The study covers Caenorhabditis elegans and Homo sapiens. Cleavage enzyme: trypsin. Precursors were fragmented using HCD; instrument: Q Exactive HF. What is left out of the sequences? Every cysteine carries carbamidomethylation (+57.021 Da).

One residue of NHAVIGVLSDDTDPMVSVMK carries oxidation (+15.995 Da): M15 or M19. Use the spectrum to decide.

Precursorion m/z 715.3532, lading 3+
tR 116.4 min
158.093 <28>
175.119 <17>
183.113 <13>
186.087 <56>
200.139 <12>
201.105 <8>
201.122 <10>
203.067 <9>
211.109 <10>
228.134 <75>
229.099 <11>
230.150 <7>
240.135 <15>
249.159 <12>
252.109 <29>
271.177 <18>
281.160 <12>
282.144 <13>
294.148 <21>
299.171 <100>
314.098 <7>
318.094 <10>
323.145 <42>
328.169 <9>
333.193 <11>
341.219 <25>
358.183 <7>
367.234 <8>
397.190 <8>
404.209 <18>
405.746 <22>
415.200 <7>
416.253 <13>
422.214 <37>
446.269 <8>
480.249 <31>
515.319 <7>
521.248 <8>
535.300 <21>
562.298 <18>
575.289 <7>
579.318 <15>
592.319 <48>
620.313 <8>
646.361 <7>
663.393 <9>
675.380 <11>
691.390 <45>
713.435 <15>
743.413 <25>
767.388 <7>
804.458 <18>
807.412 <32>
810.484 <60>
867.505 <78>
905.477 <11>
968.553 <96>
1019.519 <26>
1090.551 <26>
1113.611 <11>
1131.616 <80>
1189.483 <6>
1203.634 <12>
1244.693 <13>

M19 fits y2 at 294.148, y4 at 480.249 and y5 at 579.318; the alternative, M15, fails to. The site is M19, and the peptide is written NHAVIGVLSDDTDPMVSVM(ox)K.

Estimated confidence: confident, 99%
Peak identities:
592.32,b6
691.39,b7
323.15,b3
422.21,b4
807.41,y7
480.25,y4
252.11,b2
743.41,y7-CH4SO
535.30,b5
294.15,y2
404.21,y7++
579.32,y5
416.25,y4-CH4SO
281.16,y5-H2O++
318.09,SDD internal
663.39,a7
328.17,PMV internal
515.32,y5-CH4SO
575.29,b6-NH3
646.36,y6-CH4SO
230.15,y2-CH4SO
415.20,PMVS internal
Probably mixed in: LNLANTEITQWK (2+), giving b2 228.13, y2 333.19, b3 341.22, y4 562.30, y5 675.38, y7 905.48, y8 1019.52, y9 1090.55, y10 1203.63